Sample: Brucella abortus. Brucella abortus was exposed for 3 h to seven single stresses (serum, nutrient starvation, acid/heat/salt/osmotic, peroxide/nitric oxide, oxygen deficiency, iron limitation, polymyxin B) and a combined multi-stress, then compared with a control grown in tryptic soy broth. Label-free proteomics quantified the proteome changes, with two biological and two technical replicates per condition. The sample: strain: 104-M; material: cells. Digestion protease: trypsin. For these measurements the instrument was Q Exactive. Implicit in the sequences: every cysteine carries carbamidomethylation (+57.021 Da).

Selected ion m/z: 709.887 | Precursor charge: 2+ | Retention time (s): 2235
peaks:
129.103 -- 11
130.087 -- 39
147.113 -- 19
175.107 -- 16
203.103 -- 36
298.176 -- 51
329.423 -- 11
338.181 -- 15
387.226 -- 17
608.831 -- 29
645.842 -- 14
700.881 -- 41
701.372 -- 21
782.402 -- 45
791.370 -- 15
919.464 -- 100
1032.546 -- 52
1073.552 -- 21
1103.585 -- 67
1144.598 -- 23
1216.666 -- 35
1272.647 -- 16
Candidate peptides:
1. TTLALHTIAEAQK and a sodium ion in place of a proton (+21.982 Da), position not fixed by the fragments - 90%
Peak assignments:
mz,ion
129.103,y1-H2O
130.087,y1-NH3
147.113,y1
175.107,a2
203.103,b2
298.176,b3-H2O
387.226,b4
608.831,y11++
700.881,precursor-H2O++
701.372,precursor-NH3++
782.402,y7
919.464,y8
1032.546,y9
1073.552,b10
1103.585,y10
1144.598,b11
1216.666,y11
1272.647,b12